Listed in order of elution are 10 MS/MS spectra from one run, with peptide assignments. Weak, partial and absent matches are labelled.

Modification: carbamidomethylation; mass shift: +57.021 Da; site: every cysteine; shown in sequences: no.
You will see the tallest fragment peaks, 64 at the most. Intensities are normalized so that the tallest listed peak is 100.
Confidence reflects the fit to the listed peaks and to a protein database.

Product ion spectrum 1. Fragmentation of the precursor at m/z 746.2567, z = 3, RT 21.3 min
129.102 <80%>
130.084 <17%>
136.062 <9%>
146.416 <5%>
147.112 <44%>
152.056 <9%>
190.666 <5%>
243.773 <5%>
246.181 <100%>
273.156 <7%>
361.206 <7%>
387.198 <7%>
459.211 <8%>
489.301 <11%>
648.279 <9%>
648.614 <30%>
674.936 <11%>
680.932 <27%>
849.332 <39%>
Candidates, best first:
1. SGKNS[Phospho]QEDS[Phospho]EDS[Phospho]EDKDVK, probability 65%
2. S[Phospho]GKNS[Phospho]QEDSEDS[Phospho]EDKDVK, probability 5%
3. S[Phospho]GKNSQEDS[Phospho]EDS[Phospho]EDKDVK, probability 5%
The fragments leave the site open.
Precursor neutral mass: 2235.748 Da
Ion assignments, taking the likeliest candidate: [(147.112, "y1+"), (246.181, "y2+"), (361.206, "y3+"), (489.301, "y4+"), (273.156, "b3+"), (387.198, "b4+"), (129.102, "y1-H2O+"), (459.211, "y8-H3PO4++")]

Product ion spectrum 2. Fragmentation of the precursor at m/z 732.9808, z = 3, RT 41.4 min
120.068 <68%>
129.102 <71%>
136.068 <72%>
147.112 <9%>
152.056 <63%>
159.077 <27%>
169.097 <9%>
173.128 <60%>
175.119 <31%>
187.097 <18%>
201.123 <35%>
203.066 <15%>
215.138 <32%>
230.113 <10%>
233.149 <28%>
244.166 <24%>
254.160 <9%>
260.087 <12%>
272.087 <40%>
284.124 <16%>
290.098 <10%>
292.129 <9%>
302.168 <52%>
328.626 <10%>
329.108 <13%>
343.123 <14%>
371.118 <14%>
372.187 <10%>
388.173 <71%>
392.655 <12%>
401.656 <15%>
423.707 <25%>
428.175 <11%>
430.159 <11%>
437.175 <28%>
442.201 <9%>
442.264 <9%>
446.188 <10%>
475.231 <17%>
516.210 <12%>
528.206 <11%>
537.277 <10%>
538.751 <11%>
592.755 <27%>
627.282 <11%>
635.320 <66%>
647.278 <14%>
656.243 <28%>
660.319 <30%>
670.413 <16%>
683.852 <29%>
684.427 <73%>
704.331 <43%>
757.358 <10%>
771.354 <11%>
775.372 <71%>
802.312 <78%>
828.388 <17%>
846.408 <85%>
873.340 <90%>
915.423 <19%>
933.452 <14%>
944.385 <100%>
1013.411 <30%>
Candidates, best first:
1. KGGS[Phospho]YTQAASSDSAQGSDVSLT, probability 80%
2. KGGSYT[Phospho]QAASSDSAQGSDVSLT, probability 5%
The fragments leave the site open.
Protein match: HLA class I histocompatibility antigen, A alpha chain (HLA-A, P04439); Location: 340-361; Precursor neutral mass: 2195.921 Da
Ion assignments, taking the likeliest candidate: [(120.068, "y1+"), (233.149, "y2+"), (802.312, "b7+"), (401.656, "b7++"), (873.340, "b8+"), (437.175, "b8++"), (944.385, "b9+"), (516.210, "b10++"), (215.138, "y2-H2O+"), (302.168, "y3-H2O+"), (660.319, "y7-H2O+"), (169.097, "b2-NH3+"), (475.231, "b5-H3PO4+"), (656.243, "b6-H2O+"), (328.626, "b6-H2O++"), (704.331, "b7-H3PO4+"), (392.655, "b7-H2O++"), (775.372, "b8-H3PO4+"), (428.175, "b8-H2O++"), (846.408, "b9-H3PO4+"), (423.707, "b9-H3PO4++"), (933.452, "b10-H3PO4+"), (1013.411, "b10-H2O+"), (647.278, "b14-H3PO4++"), (159.077, "AS internal"), (173.128, "SL-CO internal"), (201.123, "SL internal"), (203.066, "SD internal"), (230.113, "TQ internal"), (260.087, "GSD internal"), (272.087, "SSD-H2O internal"), (290.098, "SSD internal"), (372.187, "TQAA internal")]

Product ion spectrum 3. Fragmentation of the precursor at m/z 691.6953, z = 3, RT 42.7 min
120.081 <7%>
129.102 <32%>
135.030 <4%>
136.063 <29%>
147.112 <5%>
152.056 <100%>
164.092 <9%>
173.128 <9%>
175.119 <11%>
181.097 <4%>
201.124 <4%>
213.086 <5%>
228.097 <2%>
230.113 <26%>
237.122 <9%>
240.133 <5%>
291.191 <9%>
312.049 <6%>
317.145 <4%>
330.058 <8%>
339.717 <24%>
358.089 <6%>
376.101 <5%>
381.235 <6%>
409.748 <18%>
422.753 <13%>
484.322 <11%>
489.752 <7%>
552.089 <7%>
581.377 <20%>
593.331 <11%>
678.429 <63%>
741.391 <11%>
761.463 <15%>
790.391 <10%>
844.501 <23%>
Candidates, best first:
1. AQKPTGSVGSTVTT[Phospho]PPPLVR, probability 80%
Precursor neutral mass: 2072.064 Da
Ion assignments: [(175.119, "y1+"), (484.322, "y4+"), (581.377, "y5+"), (291.191, "y5++"), (678.429, "y6+"), (339.717, "y6++"), (761.463, "y7-H3PO4+"), (381.235, "y7-H3PO4++")]

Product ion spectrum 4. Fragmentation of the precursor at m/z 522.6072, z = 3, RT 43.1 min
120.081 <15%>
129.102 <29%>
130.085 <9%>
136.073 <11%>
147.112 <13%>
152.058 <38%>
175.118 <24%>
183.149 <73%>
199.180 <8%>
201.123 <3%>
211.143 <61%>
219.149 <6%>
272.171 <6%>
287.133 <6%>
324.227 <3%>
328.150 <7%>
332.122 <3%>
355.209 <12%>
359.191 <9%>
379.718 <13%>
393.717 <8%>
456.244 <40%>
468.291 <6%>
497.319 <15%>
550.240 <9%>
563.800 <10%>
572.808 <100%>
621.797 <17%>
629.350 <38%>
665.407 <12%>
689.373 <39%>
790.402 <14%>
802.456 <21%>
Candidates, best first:
1. PLLPTRPPAS[Phospho]PPDK, probability 80%
2. PLLPT[Phospho]RPPASPPDK, probability 10%
The fragments leave the site open.
Protein match: Transcription factor Gibbin (AHDC1, Q5TGY3); Location: 37-50; Precursor neutral mass: 1564.800 Da
Ion assignments, taking the likeliest candidate: [(147.112, "y1+"), (359.191, "y3+"), (456.244, "y4+"), (621.797, "y11++"), (211.143, "b2+"), (324.227, "b3+"), (129.102, "y1-H2O+"), (130.085, "y1-NH3+"), (790.402, "y8-H3PO4+"), (572.808, "y11-H3PO4++"), (629.350, "y12-H3PO4++"), (183.149, "a2+"), (355.209, "PTR internal"), (468.291, "LPTR internal")]

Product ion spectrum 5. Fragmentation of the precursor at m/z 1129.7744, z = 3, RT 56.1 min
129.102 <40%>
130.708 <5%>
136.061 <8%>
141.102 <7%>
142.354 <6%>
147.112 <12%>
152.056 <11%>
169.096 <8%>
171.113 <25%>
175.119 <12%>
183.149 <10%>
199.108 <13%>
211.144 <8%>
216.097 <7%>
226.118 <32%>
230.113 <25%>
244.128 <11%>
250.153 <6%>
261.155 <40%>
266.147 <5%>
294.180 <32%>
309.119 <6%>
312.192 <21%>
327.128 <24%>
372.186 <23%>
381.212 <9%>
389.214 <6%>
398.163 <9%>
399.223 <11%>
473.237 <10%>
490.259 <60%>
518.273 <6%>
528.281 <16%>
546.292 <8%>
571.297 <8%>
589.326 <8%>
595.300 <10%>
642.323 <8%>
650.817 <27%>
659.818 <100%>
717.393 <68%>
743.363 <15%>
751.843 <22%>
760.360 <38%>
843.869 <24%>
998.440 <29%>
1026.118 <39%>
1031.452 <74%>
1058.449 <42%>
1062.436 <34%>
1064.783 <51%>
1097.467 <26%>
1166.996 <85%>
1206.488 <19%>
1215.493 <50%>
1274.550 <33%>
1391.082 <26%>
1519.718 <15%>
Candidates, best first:
1. TPLSFTNPLHS[Phospho]DDS[Phospho]DS[Phospho]DERNSDGAVTQNK, probability 40%
2. TPLSFTNPLHS[Phospho]DDS[Phospho]DSDERNS[Phospho]DGAVTQNK, probability 40%
The fragments leave the site open.
Precursor neutral mass: 3386.301 Da
Ion assignments, taking the likeliest candidate: [(147.112, "y1+"), (261.155, "y2+"), (389.214, "y3+"), (490.259, "y4+"), (589.326, "y5+"), (717.393, "y7+"), (595.300, "y11++"), (659.818, "y12++"), (199.108, "b2+"), (312.192, "b3+"), (399.223, "b4+"), (546.292, "b5+"), (129.102, "y1-H2O+"), (244.128, "y2-NH3+"), (372.186, "y3-NH3+"), (473.237, "y4-NH3+"), (650.817, "y12-H2O++"), (751.843, "y14-H3PO4++"), (294.180, "b3-H2O+"), (381.212, "b4-H2O+"), (528.281, "b5-H2O+"), (743.363, "b7-H2O+"), (171.113, "a2+")]

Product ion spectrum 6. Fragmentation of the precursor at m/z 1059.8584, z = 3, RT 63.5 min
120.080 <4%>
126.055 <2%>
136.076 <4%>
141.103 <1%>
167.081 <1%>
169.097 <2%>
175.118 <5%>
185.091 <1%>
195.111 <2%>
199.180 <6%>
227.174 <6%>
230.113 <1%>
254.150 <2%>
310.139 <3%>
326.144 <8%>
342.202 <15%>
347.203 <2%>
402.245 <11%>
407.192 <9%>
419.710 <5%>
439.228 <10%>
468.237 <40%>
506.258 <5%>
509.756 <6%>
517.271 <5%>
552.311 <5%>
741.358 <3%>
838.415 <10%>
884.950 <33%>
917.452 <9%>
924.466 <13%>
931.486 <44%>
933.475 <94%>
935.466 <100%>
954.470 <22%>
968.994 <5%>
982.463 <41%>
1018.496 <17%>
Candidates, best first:
1. LLDYPNNLLSAPPPDVTQLT[Phospho]PPSHDLNR, probability 90%
Error: -0.3 ppm; Intensity explained: 84%; Protein match: Ankyrin repeat domain-containing protein 17 (ANKRD17, O75179); Location: 716-743; Precursor neutral mass: 3176.553 Da; Order not fixed by the main ion series: Y4-A11, P12-T20, S23-H24, L26-N27
Ion assignments: [(175.118, "y1+"), (402.245, "y3+"), (517.271, "y4+"), (741.358, "y6+"), (838.415, "y7+"), (419.710, "y7++"), (935.466, "y8+"), (468.237, "y8++"), (982.463, "y17++"), (227.174, "b2+"), (342.202, "b3+"), (917.452, "y8-H2O+"), (1018.496, "y9-H3PO4+"), (509.756, "y9-H3PO4++"), (884.950, "y16-H3PO4++"), (933.475, "y17-H3PO4++"), (968.994, "y18-H3PO4++"), (199.180, "a2+"), (141.103, "AP-CO internal"), (167.081, "PS-H2O internal"), (169.097, "AP internal"), (185.091, "PS internal"), (195.111, "PP internal"), (230.113, "TQ internal"), (310.139, "PPD internal"), (326.144, "PNN internal"), (407.192, "PPPD internal"), (439.228, "PNNL internal"), (506.258, "PPPDV internal"), (552.311, "PNNLL internal"), (136.076, "immonium Y")]

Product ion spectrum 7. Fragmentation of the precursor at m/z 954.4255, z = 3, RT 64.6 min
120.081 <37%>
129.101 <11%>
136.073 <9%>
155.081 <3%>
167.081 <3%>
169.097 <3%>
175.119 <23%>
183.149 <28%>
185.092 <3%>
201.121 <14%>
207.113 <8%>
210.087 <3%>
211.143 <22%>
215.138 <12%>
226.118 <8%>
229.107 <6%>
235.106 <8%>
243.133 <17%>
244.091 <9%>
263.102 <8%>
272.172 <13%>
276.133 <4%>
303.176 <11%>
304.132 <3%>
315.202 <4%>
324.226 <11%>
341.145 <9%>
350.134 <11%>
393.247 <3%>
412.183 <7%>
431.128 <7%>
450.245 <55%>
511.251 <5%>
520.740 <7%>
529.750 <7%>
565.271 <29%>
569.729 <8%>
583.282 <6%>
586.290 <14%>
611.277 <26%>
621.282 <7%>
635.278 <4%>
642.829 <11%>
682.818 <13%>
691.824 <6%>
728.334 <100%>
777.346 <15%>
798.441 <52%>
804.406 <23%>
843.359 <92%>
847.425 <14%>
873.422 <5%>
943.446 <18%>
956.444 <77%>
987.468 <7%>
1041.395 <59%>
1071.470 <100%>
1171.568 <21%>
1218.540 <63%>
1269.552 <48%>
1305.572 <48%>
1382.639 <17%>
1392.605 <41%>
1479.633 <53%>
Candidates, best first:
1. GSVTEHPS[Phospho]PSPLLSSSFDLDYDFQR, probability 85%
2. GSVTEHPSPS[Phospho]PLLSSSFDLDYDFQR, probability 15%
The fragments leave the site open.
Error: -1.6 ppm; Intensity explained: 81%; Protein match: Heterogeneous nuclear ribonucleoproteins C1/C2 (HNRNPC, P07910); Location: 106-130; Precursor neutral mass: 2860.255 Da; Order not fixed by the main ion series: G1-H6, P7-L12
Ion assignments, taking the likeliest candidate: [(175.119, "y1+"), (303.176, "y2+"), (450.245, "y3+"), (565.271, "y4+"), (728.334, "y5+"), (843.359, "y6+"), (956.444, "y7+"), (1071.470, "y8+"), (1218.540, "y9+"), (1305.572, "y10+"), (1392.605, "y11+"), (1479.633, "y12+"), (611.277, "b6+"), (1269.552, "b12+"), (635.278, "b12++"), (1382.639, "b13+"), (691.824, "b13++"), (226.118, "b3-H2O+"), (777.346, "b8-H3PO4+"), (1041.395, "b10-H2O+"), (529.750, "b11-H3PO4++"), (569.729, "b11-H2O++"), (1171.568, "b12-H3PO4+"), (586.290, "b12-H3PO4++"), (642.829, "b13-H3PO4++"), (682.818, "b13-H2O++"), (583.282, "a6+"), (167.081, "PS-H2O internal"), (183.149, "PL-CO internal"), (185.092, "PS internal"), (201.121, "VT internal"), (207.113, "SF-CO internal"), (211.143, "PL internal"), (235.106, "SF internal"), (263.102, "FD internal"), (276.133, "FQ internal"), (324.226, "PLL internal"), (350.134, "SFD internal"), (120.081, "immonium F")]

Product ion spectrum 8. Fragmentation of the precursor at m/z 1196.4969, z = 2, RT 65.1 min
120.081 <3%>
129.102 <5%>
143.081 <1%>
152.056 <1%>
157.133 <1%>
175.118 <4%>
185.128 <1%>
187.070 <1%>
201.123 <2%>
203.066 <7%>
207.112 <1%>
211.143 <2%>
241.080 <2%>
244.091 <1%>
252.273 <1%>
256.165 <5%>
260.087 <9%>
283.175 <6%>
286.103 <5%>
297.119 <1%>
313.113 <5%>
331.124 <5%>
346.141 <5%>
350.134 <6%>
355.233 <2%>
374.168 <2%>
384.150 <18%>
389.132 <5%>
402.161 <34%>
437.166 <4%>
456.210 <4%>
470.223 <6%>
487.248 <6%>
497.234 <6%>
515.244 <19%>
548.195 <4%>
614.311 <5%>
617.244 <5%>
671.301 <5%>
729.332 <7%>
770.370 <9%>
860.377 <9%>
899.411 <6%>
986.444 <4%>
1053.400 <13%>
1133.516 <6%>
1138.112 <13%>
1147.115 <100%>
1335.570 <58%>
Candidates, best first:
1. SGDAAIVDMVPGKPMCVESFS[Phospho]D, probability 80%
2. SGDAAIVDMVPGKPMCVES[Phospho]FSD, probability 15%
The fragments leave the site open.
Precursor neutral mass: 2390.979 Da
Ion assignments, taking the likeliest candidate: [(260.087, "b3+"), (331.124, "b4+"), (402.161, "b5+"), (515.244, "b6+"), (614.311, "b7+"), (729.332, "b8+"), (860.377, "b9+"), (203.066, "y2-H3PO4+"), (350.134, "y3-H3PO4+"), (437.166, "y4-H3PO4+"), (1053.400, "y9-H3PO4+"), (1335.570, "y12-H3PO4+"), (313.113, "b4-H2O+"), (384.150, "b5-H2O+"), (497.234, "b6-H2O+"), (374.168, "a5+"), (487.248, "a6+"), (143.081, "AA internal"), (157.133, "AI-CO internal"), (185.128, "AI internal"), (187.070, "DA internal"), (244.091, "GDA internal"), (256.165, "AAI internal"), (283.175, "PGK internal"), (346.141, "VDM internal"), (355.233, "AAIV internal"), (389.132, "PMC internal"), (617.244, "PMCVE internal"), (671.301, "PGKPMC internal"), (120.081, "immonium F")]

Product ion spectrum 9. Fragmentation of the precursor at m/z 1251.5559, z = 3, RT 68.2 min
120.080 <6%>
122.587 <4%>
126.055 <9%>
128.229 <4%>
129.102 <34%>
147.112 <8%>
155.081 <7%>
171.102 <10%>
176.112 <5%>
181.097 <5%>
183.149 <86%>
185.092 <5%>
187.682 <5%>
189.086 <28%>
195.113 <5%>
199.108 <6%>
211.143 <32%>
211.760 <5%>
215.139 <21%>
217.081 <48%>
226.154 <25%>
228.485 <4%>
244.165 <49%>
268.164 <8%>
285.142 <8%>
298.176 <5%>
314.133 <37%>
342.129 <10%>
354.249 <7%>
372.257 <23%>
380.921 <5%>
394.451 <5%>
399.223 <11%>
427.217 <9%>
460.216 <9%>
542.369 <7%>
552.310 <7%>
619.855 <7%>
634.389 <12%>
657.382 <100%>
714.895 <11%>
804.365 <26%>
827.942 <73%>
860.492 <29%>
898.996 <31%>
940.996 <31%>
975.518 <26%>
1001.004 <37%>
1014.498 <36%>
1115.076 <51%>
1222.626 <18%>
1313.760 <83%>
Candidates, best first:
1. SEPLPTFNQFS[Phospho]PIS[Phospho]S[Phospho]PEPEDPIKDNGFGIKPK, probability 65%
2. SEPLPT[Phospho]FNQFS[Phospho]PISS[Phospho]PEPEDPIKDNGFGIKPK, probability 10%
The fragments leave the site open.
Precursor neutral mass: 3751.646 Da
Ion assignments, taking the likeliest candidate: [(147.112, "y1+"), (244.165, "y2+"), (122.587, "y2++"), (372.257, "y3+"), (542.369, "y5+"), (860.492, "y8+"), (975.518, "y9+"), (552.310, "y10++"), (1313.760, "y12+"), (657.382, "y12++"), (714.895, "y13++"), (827.942, "y15++"), (940.996, "y17++"), (217.081, "b2+"), (314.133, "b3+"), (427.217, "b4+"), (1014.498, "b9+"), (129.102, "y1-H2O+"), (226.154, "y2-H2O+"), (354.249, "y3-H2O+"), (189.086, "a2+"), (399.223, "a4+"), (181.097, "PT-H2O internal"), (183.149, "PL-CO internal"), (199.108, "PT internal"), (211.143, "PL internal"), (342.129, "PED internal"), (460.216, "PTFN internal"), (120.080, "immonium F")]

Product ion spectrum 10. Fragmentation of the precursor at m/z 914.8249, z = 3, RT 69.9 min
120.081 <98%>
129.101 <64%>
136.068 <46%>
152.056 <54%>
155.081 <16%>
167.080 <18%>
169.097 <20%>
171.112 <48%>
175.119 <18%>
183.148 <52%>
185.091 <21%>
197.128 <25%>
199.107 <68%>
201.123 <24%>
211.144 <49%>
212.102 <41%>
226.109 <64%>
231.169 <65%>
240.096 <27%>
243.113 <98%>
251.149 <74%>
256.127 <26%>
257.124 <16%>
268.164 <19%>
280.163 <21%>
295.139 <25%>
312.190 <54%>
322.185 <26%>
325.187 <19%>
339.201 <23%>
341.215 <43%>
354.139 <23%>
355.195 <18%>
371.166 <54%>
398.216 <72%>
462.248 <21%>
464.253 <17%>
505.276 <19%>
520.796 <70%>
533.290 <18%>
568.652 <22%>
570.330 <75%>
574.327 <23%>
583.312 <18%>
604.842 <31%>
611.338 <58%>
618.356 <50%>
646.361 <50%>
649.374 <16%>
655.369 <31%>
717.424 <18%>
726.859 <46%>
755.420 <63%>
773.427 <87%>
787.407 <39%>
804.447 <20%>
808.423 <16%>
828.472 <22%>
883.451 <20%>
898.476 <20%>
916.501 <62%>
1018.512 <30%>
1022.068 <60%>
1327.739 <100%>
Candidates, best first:
1. TPLPNLHPGLVSTPIS[Phospho]PQLVNQQLV, probability 50%
2. TPLPNLHPGLVS[Phospho]TPISPQLVNQQLV, probability 35%
3. TPLPNLHPGLVST[Phospho]PISPQLVNQQLV, probability 5%
The fragments leave the site open.
Protein match: DNA-binding protein SATB1 (SATB1, Q01826); Location: 298-322; Precursor neutral mass: 2741.453 Da
Ion assignments, taking the likeliest candidate: [(231.169, "y2+"), (199.107, "b2+"), (312.190, "b3+"), (773.427, "b7+"), (464.253, "b9++"), (520.796, "b10++"), (570.330, "b11++"), (1327.739, "b13+"), (341.215, "y3-H2O+"), (505.276, "b5-H2O+"), (618.356, "b6-H2O+"), (755.420, "b7-H2O+"), (604.842, "b12-H2O++"), (655.369, "b13-H2O++"), (916.501, "b18-H3PO4++"), (171.112, "a2+"), (268.164, "PGL internal"), (325.187, "LPN internal"), (339.201, "PQL internal"), (371.166, "NQQ internal")]

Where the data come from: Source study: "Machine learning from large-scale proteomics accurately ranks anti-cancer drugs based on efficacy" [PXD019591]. Sample organism: Homo sapiens. Sample conditions: material: cancer cell line. The digesting enzyme was trypsin. The instrument was Q Exactive Plus.